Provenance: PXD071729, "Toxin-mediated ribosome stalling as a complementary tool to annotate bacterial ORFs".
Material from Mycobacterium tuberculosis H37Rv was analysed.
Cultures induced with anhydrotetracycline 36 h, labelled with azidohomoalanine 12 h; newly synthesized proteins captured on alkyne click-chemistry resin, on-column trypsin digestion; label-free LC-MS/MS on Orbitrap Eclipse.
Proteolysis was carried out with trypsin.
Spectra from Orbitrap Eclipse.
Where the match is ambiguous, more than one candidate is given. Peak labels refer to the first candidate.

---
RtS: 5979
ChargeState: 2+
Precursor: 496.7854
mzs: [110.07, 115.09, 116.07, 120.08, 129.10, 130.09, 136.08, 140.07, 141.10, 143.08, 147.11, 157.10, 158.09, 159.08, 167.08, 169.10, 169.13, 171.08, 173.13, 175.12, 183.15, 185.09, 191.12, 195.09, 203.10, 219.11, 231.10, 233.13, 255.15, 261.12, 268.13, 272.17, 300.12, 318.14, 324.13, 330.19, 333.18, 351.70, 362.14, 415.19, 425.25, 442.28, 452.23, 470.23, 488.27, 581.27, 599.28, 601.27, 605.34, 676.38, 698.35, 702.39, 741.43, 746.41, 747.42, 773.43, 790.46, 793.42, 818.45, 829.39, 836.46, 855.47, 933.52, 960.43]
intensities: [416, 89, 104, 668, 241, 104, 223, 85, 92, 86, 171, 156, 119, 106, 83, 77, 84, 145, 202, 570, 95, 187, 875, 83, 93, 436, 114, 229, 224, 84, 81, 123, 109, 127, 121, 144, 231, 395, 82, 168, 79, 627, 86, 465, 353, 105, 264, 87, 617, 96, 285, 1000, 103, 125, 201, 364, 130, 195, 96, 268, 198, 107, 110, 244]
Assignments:
  136.08 Y immonium
  158.09 y1-NH3
  175.12 y1
  488.27 p-NH3++
  676.38 b6
  747.42 b7
  790.46 a8
  818.45 b8
  836.46 y8
Possible sequences:
1. RGVISYAAR	fairly confident, 90%
Modifications: none; Calculated mass: 991.5563 Da; Mass error: -0.1 ppm; Bond coverage: 4 of 8; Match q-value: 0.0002; Precursor neutral mass: 991.556 Da; Order not shown by the fragments: G2-Y6
Another precursor seems to contribute: LPSTEMMVEHGEK [z=3] - y1 147.11, y3 333.18, y4 470.23, y5 599.28, y6 698.35, y7 829.39, y8 960.43